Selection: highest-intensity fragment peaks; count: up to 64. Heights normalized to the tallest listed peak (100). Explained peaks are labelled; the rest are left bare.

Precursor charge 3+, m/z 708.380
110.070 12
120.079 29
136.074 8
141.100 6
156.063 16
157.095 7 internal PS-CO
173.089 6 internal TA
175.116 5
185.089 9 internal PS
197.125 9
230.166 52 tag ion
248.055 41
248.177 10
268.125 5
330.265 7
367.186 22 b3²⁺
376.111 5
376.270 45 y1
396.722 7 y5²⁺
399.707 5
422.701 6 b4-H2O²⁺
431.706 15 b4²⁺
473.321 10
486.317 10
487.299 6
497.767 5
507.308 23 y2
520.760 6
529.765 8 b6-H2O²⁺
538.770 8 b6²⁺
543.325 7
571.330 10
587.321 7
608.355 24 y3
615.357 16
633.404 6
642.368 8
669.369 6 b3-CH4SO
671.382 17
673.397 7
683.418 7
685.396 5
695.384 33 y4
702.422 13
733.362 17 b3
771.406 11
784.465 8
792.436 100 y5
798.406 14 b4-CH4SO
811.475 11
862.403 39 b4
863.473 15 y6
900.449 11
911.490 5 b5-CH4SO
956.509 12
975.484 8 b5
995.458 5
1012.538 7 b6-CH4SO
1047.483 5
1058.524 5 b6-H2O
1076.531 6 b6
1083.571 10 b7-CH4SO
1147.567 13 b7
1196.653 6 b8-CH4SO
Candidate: [TMT6plex]-M[Oxidation]QK[Succinyl]EITALAPSTMK[TMT6plex] (good, 90%)
Molecular formula: C86[13C]8H161N19[15N]2O29S2
Theoretical neutral mass: 2122.1420 Da
Bond coverage: 11 of 13
Stretches of unproven order: M1-K3

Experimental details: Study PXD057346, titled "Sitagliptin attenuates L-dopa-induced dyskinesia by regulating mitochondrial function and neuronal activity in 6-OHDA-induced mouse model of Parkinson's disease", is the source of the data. The analysed material came from Mus musculus. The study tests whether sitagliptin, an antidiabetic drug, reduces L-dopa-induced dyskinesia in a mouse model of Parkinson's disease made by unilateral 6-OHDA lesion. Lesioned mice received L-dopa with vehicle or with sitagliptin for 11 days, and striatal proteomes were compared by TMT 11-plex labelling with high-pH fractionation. Sample details: run type: fraction series; material: striatum; mixed conditions: vehicle + L-dopa and sitagliptin + L-dopa; fraction: fraction 01. The digesting enzyme was trypsin. The spectra come from Orbitrap Exploris 240, and fragmentation was by HCD.